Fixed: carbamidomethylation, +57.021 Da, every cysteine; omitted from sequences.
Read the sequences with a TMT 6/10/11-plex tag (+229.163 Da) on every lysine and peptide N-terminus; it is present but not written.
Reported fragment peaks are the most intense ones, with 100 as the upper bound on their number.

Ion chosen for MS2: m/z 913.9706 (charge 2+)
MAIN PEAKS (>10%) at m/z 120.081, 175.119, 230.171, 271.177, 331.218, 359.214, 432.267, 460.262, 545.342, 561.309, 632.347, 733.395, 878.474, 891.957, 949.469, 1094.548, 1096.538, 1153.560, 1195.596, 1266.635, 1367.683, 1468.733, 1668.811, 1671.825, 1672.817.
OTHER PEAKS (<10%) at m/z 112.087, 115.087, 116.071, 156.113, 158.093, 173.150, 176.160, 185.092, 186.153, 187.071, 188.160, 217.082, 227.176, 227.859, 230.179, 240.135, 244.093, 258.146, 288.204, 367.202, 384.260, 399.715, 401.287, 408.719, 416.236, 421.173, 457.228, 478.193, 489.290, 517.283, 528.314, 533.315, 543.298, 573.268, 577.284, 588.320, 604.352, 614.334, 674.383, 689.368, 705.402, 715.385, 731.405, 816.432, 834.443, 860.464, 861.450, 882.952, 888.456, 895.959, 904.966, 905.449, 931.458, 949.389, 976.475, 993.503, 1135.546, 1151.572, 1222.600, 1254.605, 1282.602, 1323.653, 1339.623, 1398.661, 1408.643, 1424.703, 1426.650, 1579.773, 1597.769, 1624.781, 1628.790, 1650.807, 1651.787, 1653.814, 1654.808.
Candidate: ETTATTDFGEGSLLR
ID confidence: 0.99
PTMs: only the fixed ones; Elemental formula: C75[13C]4H128N19[15N]O29; Calculated mass: 1825.9261 Da; Error: +0.3 ppm; Share of listed intensity explained: 76%; Bonds covered: 14 of 14; From protein: Heat shock protein 75 kDa, mitochondrial (Trap1, A1Z6L9); Taxon: Drosophila melanogaster; Measured neutral mass: 1825.927 Da; Residues whose order the peaks leave open: none
Annotation: imm R-NH3 = 112.09, imm F = 120.08, y1-NH3 = 158.09, y1 = 175.12, int(GE) = 187.07, int(TD) = 217.08, int(LL) = 227.18, cleaved tag = 230.17, int(GSL-H2O) = 240.14, int(GEG) = 244.09, int(GSL) = 258.15, y2-NH3 = 271.18, y2 = 288.20, a1 = 331.22, b1 = 359.21, y3-NH3 = 384.26, y3 = 401.29, int(TDFG) = 421.17, a2 = 432.27, b2 = 460.26, y5-NH3 = 528.31, a3 = 533.32, b3-H2O = 543.30, y5 = 545.34, b3 = 561.31, a4 = 604.35, b4-H2O = 614.33, b4 = 632.35, y6 = 674.38, a5 = 705.40, b5-H2O = 715.39, y7 = 731.41, b5 = 733.40, b6-H2O = 816.43, b6 = 834.44, y8-H2O = 860.46, y8-NH3 = 861.45, y8 = 878.47, precursor-H2O++ = 904.97, b7-H2O = 931.46, b7 = 949.47, y9-NH3 = 976.48, y9 = 993.50, y10 = 1094.55, b8 = 1096.54, b9-H2O = 1135.55, b9 = 1153.56, y11 = 1195.60, a10 = 1254.61, y12 = 1266.64, b10 = 1282.60, b11 = 1339.62, y13 = 1367.68, a12 = 1398.66, b12-H2O = 1408.64, b12 = 1426.65, y14 = 1468.73

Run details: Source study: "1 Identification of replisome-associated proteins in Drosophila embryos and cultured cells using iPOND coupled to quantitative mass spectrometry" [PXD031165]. Taxon: Drosophila melanogaster. EdU pulse (about 10 min) or thymidine chase (30 min), formaldehyde fixation, click biotinylation, streptavidin capture; trypsin digestion, TMT10plex labelling, MudPIT LC-MS/MS on Exploris 480 (embryos) or Q Exactive HF (S2 cells), Proteome Discoverer search results. Sample conditions: extract: iPOND streptavidin pull-down of EdU-labelled nascent chromatin; multiplexed conditions: EdU pulse and thymidine chase replicates. The digest was prepared with trypsin. The spectra were recorded with HCD fragmentation.